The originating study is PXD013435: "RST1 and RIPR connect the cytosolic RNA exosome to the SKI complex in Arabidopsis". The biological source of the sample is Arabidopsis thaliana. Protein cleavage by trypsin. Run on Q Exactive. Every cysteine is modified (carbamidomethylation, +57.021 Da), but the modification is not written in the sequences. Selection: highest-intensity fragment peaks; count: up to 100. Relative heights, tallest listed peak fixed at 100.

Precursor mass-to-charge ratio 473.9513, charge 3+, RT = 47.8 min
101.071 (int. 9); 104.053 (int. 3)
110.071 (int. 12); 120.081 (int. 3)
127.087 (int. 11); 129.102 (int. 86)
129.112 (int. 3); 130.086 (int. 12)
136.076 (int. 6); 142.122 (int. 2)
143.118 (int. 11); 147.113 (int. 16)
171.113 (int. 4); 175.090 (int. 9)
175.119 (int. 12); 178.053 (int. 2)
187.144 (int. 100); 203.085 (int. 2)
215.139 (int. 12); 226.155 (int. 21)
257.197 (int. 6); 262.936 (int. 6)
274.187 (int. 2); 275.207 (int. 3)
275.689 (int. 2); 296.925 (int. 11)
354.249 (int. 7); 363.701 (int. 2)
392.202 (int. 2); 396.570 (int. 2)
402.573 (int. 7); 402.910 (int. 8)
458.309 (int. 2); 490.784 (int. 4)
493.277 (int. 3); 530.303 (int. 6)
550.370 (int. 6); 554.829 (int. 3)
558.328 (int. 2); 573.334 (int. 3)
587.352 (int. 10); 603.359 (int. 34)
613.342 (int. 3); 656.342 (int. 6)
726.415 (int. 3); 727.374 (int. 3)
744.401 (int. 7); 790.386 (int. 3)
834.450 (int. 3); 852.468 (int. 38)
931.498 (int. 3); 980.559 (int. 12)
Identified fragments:
y1+ +K: 147.11
y2+ +K: 275.21
y4+ +SM: 493.28
y5+ +Y: 656.34
y7+ +PV: 852.47
y8+ +K: 980.56
y8++: 490.78
y9++ +K: 554.83
y10++ +P: 603.36
y10+++: 402.57
b2+ +TL: 215.14
y1-H2O+: 129.10
y1-NH3+: 130.09
y2-H2O+: 257.20
y7-H2O+: 834.45
b5-H2O+: 550.37
b5-H2O++: 275.69
a2+: 187.14
PK internal: 226.16
PKK internal: 354.25
imm(M): 104.05
imm(Y): 136.08
y10+++ 13C: 402.91
Possible identities:
  TLPKKPVYSMKK (secure, 99%)
Modifications: none | Molecular formula: C66H114N16O16S | Precursor mass error: +0.1 ppm | Matched intensity: 72% | Order taken from the database: T1-L2, P6-V7, S9-M10